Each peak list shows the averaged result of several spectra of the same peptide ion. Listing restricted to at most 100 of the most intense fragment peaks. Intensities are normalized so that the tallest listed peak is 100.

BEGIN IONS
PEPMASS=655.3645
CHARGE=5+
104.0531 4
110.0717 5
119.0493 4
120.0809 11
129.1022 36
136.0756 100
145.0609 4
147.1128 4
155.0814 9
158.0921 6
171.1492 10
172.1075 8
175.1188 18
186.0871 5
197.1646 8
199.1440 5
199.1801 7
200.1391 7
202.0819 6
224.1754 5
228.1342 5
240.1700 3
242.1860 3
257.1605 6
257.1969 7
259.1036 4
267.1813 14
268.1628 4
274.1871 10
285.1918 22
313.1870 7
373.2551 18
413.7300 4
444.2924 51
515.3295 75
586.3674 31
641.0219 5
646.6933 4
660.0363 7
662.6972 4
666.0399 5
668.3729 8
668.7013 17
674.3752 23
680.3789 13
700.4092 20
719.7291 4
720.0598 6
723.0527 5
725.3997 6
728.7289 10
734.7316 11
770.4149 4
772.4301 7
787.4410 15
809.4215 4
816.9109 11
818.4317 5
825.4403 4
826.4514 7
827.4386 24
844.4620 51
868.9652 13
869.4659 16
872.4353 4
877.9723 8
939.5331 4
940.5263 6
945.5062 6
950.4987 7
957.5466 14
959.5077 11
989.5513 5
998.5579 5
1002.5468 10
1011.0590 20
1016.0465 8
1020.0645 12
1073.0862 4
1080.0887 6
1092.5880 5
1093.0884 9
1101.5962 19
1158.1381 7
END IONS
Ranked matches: {"KIPAHMIIIASHRPD(co2)ITTYLLGSNAAAVVR": "high"}
Chemical formula: C146H242N42O41S | Monoisotopic mass: 3271.7863 Da | Share of listed intensity explained: 52% | Species: Escherichia coli
Peak annotations: 104.0531 = immonium M, 110.0717 = immonium H, 136.0756 = immonium Y, 145.0609 = int. GS, 158.0921 = y1-NH3+, 171.1492 = int. VV-CO, 175.1188 = y1+, 186.0871 = int. NA, 199.1440 = int. VV, 202.0819 = int. SN, 224.1754 = b2-H2O+, 242.1860 = b2+, 257.1605 = y2-NH3+, 259.1036 = int. GSN, 274.1871 = y2+, 313.1870 = int. AAAV, 373.2551 = y3+, 413.7300 = y9-H2O++, 444.2924 = y4+, 515.3295 = y5+, 586.3674 = y6+, 700.4092 = y7+, 770.4149 = y8-NH3+, 787.4410 = y8+, 826.4514 = y9-H2O+, 827.4386 = y9-NH3+, 844.4620 = y9+, 939.5331 = y10-H2O+, 940.5263 = y10-NH3+, 957.5466 = y10+

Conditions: Taxon: Escherichia coli. The data were collected using HCD fragmentation.